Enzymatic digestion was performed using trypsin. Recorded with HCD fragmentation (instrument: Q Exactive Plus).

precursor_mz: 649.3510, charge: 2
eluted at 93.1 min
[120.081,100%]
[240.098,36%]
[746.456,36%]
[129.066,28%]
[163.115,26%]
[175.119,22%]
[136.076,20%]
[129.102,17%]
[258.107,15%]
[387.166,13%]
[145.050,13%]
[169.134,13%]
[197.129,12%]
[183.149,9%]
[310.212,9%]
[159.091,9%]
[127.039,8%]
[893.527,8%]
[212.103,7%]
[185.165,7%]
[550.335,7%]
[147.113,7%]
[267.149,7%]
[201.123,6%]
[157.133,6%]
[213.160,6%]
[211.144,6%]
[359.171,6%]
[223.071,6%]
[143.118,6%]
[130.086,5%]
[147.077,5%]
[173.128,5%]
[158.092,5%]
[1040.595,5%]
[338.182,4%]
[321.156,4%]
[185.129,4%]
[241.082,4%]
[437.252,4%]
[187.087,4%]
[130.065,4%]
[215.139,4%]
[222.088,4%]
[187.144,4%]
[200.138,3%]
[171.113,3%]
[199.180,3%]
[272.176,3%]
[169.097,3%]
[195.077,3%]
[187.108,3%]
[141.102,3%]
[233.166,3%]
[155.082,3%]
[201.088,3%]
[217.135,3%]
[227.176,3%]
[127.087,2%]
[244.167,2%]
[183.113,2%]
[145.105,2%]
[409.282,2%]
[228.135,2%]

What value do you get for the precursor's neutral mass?
1296.687 Da; that is (m/z − 1.00728) times 2.

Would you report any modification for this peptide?
None to report.

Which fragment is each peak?
120.081 imm. F, 136.076 imm. Y, 158.092 y1-NH3, 169.134 PV-CO internal, 175.119 y1, 185.165 VL-CO internal, 197.129 PV internal, 213.160 VL internal, 240.098 b2-H2O, 241.082 b2-NH3, 258.107 b2, 310.212 PVL internal, 321.156 y2-NH3, 338.182 y2, 387.166 b3-H2O, 409.282 PVLV internal, 437.252 y3, 550.335 y4, 746.456 y6, 893.527 y7, 1040.595 y8

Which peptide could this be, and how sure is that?
- EQFFPVLVYR (99%)